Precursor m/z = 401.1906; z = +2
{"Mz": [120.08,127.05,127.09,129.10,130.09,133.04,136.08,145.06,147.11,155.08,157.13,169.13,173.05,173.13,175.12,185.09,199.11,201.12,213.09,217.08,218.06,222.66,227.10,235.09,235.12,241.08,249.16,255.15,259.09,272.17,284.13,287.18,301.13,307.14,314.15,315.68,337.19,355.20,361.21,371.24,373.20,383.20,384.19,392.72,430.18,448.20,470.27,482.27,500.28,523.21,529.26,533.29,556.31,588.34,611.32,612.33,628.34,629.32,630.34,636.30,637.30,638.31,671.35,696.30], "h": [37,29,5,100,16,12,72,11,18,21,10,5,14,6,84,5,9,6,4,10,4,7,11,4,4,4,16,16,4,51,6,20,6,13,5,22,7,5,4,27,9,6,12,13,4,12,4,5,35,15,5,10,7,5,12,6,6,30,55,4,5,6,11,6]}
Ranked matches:
- GDEEVPR	98%
Modified residues: none
Elemental formula: C32H52N10O14
Calculated monoisotopic mass: 800.3664 Da
Precursor mass error: +0.3 ppm
Backbone bonds with an ion: 5 of 6
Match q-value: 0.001
Source protein: Filamin-A (FLNA, P21333)
Species: Homo sapiens
Measured neutral mass: 800.367 Da
Termini: one end was not made by the enzyme
Fragment assignments:
- 145.06: a2
- 173.05: b2
- 175.12: y1
- 255.15: y2-NH3
- 272.17: y2
- 371.24: y3
- 482.27: y4-H2O
- 500.28: y4
- 611.32: y5-H2O
- 629.32: y5

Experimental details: The sample analysed here came from Homo sapiens. Sample conditions: material: L-PRF conditioned medium; extract: conditioned medium, 3 kDa ultrafiltration. Enzyme used for proteolysis: trypsin. Note that the data were acquired on LTQ Orbitrap Elite with HCD fragmentation.